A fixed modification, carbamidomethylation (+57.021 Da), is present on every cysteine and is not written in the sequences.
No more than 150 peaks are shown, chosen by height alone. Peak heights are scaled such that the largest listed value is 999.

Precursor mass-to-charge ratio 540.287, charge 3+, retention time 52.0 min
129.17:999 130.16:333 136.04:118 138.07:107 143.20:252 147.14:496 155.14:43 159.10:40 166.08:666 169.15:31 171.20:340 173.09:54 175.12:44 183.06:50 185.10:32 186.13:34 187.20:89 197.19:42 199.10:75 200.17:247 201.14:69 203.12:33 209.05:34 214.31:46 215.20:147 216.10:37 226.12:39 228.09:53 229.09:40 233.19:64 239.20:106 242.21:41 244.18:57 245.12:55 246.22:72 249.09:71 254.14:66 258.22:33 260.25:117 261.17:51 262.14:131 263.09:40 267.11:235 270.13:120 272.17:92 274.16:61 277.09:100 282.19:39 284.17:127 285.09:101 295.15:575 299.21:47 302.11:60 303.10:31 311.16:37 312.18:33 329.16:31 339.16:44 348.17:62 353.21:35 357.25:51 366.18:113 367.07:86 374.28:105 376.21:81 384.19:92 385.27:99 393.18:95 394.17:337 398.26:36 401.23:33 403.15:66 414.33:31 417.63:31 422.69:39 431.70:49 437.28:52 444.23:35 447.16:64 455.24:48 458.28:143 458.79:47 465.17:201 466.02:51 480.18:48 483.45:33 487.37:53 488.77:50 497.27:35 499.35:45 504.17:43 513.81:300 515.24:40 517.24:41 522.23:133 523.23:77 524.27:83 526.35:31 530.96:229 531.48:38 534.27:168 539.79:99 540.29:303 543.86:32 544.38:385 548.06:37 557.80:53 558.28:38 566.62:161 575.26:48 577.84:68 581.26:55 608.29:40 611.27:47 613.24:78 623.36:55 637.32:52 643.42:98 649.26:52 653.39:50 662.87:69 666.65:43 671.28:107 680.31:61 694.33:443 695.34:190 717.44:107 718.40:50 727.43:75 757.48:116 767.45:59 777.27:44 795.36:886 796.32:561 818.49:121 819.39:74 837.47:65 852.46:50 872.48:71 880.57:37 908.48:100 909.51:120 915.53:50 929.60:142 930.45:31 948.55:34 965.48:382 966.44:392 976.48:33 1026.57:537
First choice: [+27.9949]-HEVAKPGDNVGLNIK (prob. 85%); or something else (prob. 15%)
Modified residues: formylation on the N-terminus
Molecular formula: C70H115N21O23
Monoisotopic mass: 1617.8475 Da
Backbone bonds with an ion: 13 of 14
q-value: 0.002
Organism: Prymnesium parvum
Neutral mass: 1617.839 Da
Residues the ladder does not order: A4-K5
Explained peaks:
129.17  y1-18
138.07  a1
147.14  y1
166.08  b1
260.25  y2
267.11  a2
277.09  b2-18
295.15  b2
366.18  a3
374.28  y3
376.21  b3-18
394.17  b3
465.17  b4 or y9^2
487.37  y4
513.81  y10^2
534.27  precursor-18^3
544.38  y5
643.42  y6
757.48  y7
872.48  y8
929.60  y9
930.45  y9 iso1
976.48  b9
1026.57  y10

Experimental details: The sample material stems from Prymnesium parvum. Experimental condition: strain: 12B1; material: lyophilized cell pellet; extract: tryptic peptides (urea/SDS lysate). Digest: trypsin. MS/MS on Orbitrap Fusion, fragmentation by HCD. Fragments were measured at unit resolution, so match them within 0.5 m/z.